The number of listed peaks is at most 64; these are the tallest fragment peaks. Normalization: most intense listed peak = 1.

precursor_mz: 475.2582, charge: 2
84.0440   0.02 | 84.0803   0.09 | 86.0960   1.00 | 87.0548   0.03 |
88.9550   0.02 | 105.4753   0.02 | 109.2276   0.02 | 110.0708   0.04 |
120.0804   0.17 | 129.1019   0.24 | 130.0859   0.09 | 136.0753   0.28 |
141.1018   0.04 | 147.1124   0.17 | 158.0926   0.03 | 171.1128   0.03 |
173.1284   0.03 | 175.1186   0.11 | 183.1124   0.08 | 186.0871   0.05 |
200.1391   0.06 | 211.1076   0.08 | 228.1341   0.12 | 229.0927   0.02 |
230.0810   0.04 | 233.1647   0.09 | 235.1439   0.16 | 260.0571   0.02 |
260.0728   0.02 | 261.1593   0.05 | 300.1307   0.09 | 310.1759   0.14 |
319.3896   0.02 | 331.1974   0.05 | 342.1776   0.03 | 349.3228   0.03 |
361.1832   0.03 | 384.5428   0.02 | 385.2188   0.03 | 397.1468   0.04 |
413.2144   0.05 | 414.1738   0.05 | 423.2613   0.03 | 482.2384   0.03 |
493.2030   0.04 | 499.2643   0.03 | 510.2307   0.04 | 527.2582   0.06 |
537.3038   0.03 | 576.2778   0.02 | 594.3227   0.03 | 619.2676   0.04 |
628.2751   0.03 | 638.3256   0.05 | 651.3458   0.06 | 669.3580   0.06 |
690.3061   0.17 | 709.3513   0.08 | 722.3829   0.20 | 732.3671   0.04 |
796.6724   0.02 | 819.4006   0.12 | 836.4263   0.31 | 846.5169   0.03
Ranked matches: {"INANNLYK": "99%"}
Calculated monoisotopic mass: 948.5029 Da
Cleavages seen: 7 of 7
Precursor neutral mass: 948.502 Da
Assignments:
y1: 147.1124
y2: 310.1759
y3: 423.2613
y4: 537.3038
y5: 651.3458
y6: 722.3829
y7: 836.4263
b2: 228.1341
b4: 413.2144
b5: 527.2582
y1-H2O: 129.1019
y1-NH3: 130.0859
y7-NH3: 819.4006
b2-NH3: 211.1076
b5-NH3: 510.2307
a2: 200.1391
a4: 385.2188
a5: 499.2643
int NA-CO: 158.0926
int NA: 186.0871
int NN: 229.0927
int NAN: 300.1307
int NNL: 342.1776
int NANN: 414.1738
imm K-NH3: 84.0803
imm L/I: 86.0960
imm N: 87.0548
imm Y: 136.0753

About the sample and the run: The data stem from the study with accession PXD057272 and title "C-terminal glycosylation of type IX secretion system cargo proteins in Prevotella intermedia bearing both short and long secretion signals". Sampled organism(s): Prevotella intermedia ATCC 25611 = DSM 20706. Experimental condition: strain: ATCC 25611; medium: brain-heart infusion and tryptic soy broth with hemin, vitamin K and cysteine; time: 24 h growth. The proteins were cleaved with trypsin. Which instrument? Orbitrap Fusion Lumos.